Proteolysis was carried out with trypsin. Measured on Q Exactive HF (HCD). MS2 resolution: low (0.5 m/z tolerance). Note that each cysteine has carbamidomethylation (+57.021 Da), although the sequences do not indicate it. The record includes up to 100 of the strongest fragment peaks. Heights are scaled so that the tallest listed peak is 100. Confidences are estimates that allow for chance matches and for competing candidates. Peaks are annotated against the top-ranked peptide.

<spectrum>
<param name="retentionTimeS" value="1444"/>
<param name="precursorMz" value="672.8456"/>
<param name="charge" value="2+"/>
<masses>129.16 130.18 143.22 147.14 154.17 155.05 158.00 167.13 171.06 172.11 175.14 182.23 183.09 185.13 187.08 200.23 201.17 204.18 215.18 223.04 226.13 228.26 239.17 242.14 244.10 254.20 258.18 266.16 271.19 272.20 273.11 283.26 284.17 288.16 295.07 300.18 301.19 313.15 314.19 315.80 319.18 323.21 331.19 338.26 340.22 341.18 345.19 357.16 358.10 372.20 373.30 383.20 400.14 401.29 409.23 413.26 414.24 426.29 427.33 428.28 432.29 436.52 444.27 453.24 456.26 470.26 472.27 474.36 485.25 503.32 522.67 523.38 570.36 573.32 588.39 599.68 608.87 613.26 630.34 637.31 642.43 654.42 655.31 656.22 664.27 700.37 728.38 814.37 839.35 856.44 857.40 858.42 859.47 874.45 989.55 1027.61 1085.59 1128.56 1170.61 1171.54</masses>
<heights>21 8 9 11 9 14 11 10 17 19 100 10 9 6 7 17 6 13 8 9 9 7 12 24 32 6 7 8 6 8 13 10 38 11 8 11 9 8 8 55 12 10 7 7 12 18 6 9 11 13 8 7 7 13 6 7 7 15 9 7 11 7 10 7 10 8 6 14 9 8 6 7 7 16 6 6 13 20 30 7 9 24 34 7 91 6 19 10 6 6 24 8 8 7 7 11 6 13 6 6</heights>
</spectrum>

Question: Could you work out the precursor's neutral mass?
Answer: 1343.677 Da, the result of (m/z minus 1.00728) times 2.

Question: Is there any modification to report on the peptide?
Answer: Nope.

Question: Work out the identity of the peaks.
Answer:
175.14  y(1)
664.27  precursor-H2O^2
284.17  b(3)-NH3
630.34  y(5)
857.40  y(7)-NH3
613.26  y(5)-NH3
172.11  a(2)
728.38  y(6)-NH3
341.18  b(4)-NH3
200.23  b(2)
573.32  y(4)
426.29  y(3)-H2O
1128.56  y(10)-NH3
273.11  a(3)
608.87  y(11)^2
340.22  b(4)-H2O
358.10  b(4)
158.00  y(1)-NH3
444.27  y(3)
283.26  b(3)-H2O
182.23  b(2)-H2O
858.42  y(7)-NH3 isotope
313.15  y(2)-H2O
453.24  b(5)-H2O
874.45  y(7)
331.19  y(2)
856.44  y(7)-H2O
1170.61  b(11)

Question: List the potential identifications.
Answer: QATGIEDGELRR [99%]

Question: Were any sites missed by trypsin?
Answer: 1, on the C-terminal side of R11.

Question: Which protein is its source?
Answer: Cullin-4B (CUL4B, Q13620), residues 769 to 780.

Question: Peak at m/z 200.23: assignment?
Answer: The peak at m/z 200.23 belongs to b(2), i.e. the first 2 residues (QA), charge 1+.

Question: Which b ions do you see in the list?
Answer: b2, b4 and b11.